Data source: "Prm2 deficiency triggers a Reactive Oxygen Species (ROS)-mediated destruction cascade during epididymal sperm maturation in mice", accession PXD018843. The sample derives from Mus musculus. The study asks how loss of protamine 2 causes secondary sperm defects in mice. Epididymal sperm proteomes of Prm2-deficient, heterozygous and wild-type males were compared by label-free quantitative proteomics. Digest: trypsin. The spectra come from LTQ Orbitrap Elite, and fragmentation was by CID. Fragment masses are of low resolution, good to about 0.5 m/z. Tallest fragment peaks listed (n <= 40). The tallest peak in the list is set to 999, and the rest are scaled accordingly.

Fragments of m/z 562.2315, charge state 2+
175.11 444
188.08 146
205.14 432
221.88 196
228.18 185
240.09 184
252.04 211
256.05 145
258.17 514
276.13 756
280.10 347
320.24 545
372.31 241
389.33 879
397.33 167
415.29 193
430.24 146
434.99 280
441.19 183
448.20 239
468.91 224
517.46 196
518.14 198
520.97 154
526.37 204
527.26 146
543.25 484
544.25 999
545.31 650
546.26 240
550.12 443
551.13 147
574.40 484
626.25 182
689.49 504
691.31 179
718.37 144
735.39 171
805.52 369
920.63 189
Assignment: M(ox)GDDDGQLEK (prob. 99%)
Formula: C43H70N12O21S
Monoisotopic mass: 1122.4499 Da
Mass error: -1.3 ppm
Matched intensity: 41%
Cleavages seen: 7 of 9
Interpreted peaks:
175.11 444 unassigned
188.08 146 unassigned
205.14 432 b2
221.88 196 unassigned
228.18 185 unassigned
240.09 184 unassigned
252.04 211 unassigned
256.05 145 unassigned
258.17 514 unassigned
276.13 756 y2
280.10 347 unassigned
320.24 545 b3
372.31 241 y3-NH3
389.33 879 y3
397.33 167 unassigned
415.29 193 unassigned
430.24 146 unassigned
434.99 280 b4
441.19 183 unassigned
448.20 239 unassigned
468.91 224 unassigned
517.46 196 y4
518.14 198 unassigned
520.97 154 unassigned
526.37 204 unassigned
527.26 146 unassigned
543.25 484 unassigned
544.25 999 unassigned
545.31 650 unassigned
546.26 240 unassigned
550.12 443 b5
551.13 147 b5 iso1
574.40 484 y5
626.25 182 unassigned
689.49 504 y6
691.31 179 unassigned
718.37 144 b7-NH3
735.39 171 b7
805.52 369 unassigned
920.63 189 unassigned